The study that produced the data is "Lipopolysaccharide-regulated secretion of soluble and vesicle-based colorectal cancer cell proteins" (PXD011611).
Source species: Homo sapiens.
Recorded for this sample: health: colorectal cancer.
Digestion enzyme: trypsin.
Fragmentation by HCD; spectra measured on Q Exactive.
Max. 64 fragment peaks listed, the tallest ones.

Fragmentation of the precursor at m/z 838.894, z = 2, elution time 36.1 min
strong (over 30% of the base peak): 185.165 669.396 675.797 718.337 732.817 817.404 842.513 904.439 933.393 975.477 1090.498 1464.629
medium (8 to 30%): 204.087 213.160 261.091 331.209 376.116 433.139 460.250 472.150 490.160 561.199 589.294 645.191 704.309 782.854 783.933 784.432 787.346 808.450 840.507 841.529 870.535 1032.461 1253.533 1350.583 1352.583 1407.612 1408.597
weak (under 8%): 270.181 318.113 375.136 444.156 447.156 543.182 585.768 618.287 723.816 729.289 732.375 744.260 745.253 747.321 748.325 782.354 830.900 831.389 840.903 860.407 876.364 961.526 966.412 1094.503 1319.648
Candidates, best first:
  LVGGPM(+31.99)DASVEEEGVR, highly likely
Modified residues: dioxidation on M6; Elemental formula: C68H113N19O28S; Share of listed intensity explained: 63%; Cleavages seen: 13 of 15; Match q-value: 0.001; Order not shown by the fragments: G14-R16
Assigned peaks:
a2	185.165
b2	213.160
int PM(+31.99)	261.091
b3	270.181
int GPM(+31.99)	318.113
y3	331.209
int GGPM(+31.99)	375.136
int PM(+31.99)D	376.116
int GPM(+31.99)D	433.139
int PM(+31.99)DA	447.156
y4	460.250
y5	589.294
y12²⁺	675.797
y13²⁺	704.309
y6	718.337
y14-H2O²⁺	723.816
y14²⁺	732.817
y15²⁺	782.354
y7	817.404
y8	904.439
y9	975.477
y10	1090.498
y11	1253.533
y12	1350.583
y13	1407.612
y14	1464.629